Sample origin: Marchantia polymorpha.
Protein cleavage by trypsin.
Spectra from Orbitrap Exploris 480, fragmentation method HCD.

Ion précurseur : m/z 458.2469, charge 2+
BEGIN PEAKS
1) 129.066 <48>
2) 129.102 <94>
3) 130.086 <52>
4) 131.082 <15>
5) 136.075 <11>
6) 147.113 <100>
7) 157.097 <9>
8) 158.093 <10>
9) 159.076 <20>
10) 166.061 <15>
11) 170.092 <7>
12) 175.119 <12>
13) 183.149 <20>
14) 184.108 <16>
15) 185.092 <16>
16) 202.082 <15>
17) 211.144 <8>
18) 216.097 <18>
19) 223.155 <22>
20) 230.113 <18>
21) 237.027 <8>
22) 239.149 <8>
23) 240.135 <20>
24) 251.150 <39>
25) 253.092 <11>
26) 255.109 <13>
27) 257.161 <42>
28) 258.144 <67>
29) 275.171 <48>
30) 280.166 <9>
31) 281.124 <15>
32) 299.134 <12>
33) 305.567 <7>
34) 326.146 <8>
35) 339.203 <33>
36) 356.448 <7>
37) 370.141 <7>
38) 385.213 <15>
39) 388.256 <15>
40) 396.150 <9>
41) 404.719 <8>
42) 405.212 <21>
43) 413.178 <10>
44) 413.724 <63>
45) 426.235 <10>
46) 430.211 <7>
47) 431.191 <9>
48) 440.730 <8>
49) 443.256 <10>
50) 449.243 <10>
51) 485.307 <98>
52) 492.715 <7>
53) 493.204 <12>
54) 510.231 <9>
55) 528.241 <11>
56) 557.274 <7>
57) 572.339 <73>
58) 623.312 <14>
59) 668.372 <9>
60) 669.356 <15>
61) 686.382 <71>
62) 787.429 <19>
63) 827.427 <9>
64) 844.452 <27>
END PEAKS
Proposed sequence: AGTNSPIQK (0.99)
Mods: none; Calculated mass: 914.4821 Da; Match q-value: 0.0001; Protein match: Uncharacterized protein (Mp_6g00580, A0AAF6BM42); Species: Marchantia polymorpha; Residues whose order the peaks leave open: none
Annotated peaks:
BEGIN PEAKS
1) 129.066 <48> [b(2)]
2) 129.102 <94> [y(1)-H2O]
3) 130.086 <52> [y(1)-NH3]
4) 131.082 <15> [internal-GT-CO]
5) 136.075 <11> [unknown]
6) 147.113 <100> [y(1)]
7) 157.097 <9> [internal-SP-CO]
8) 158.093 <10> [unknown]
9) 159.076 <20> [internal-GT]
10) 166.061 <15> [unknown]
11) 170.092 <7> [unknown]
12) 175.119 <12> [unknown]
13) 183.149 <20> [internal-PI-CO]
14) 184.108 <16> [unknown]
15) 185.092 <16> [internal-SP]
16) 202.082 <15> [internal-NS]
17) 211.144 <8> [internal-PI]
18) 216.097 <18> [internal-TN]
19) 223.155 <22> [unknown]
20) 230.113 <18> [b(3)]
21) 237.027 <8> [unknown]
22) 239.149 <8> [unknown]
23) 240.135 <20> [unknown]
24) 251.150 <39> [unknown]
25) 253.092 <11> [unknown]
26) 255.109 <13> [unknown]
27) 257.161 <42> [y(2)-H2O]
28) 258.144 <67> [y(2)-NH3]
29) 275.171 <48> [y(2)]
30) 280.166 <9> [unknown]
31) 281.124 <15> [internal-NSP-H2O]
32) 299.134 <12> [internal-NSP]
33) 305.567 <7> [unknown]
34) 326.146 <8> [b(4)-H2O]
35) 339.203 <33> [internal-PIQ]
36) 356.448 <7> [unknown]
37) 370.141 <7> [unknown]
38) 385.213 <15> [y(7)-H2O++]
39) 388.256 <15> [y(3)]
40) 396.150 <9> [unknown]
41) 404.719 <8> [unknown]
42) 405.212 <21> [unknown]
43) 413.178 <10> [b(5)-H2O]
44) 413.724 <63> [y(8)-H2O++]
45) 426.235 <10> [internal-SPIQ]
46) 430.211 <7> [unknown]
47) 431.191 <9> [b(5)]
48) 440.730 <8> [unknown]
49) 443.256 <10> [unknown]
50) 449.243 <10> [precursor-H2O++]
51) 485.307 <98> [y(4)]
52) 492.715 <7> [unknown]
53) 493.204 <12> [unknown]
54) 510.231 <9> [b(6)-H2O]
55) 528.241 <11> [b(6)]
56) 557.274 <7> [unknown]
57) 572.339 <73> [y(5)]
58) 623.312 <14> [b(7)-H2O]
59) 668.372 <9> [y(6)-H2O]
60) 669.356 <15> [y(6)-NH3]
61) 686.382 <71> [y(6)]
62) 787.429 <19> [y(7)]
63) 827.427 <9> [y(8)-NH3]
64) 844.452 <27> [y(8)]
END PEAKS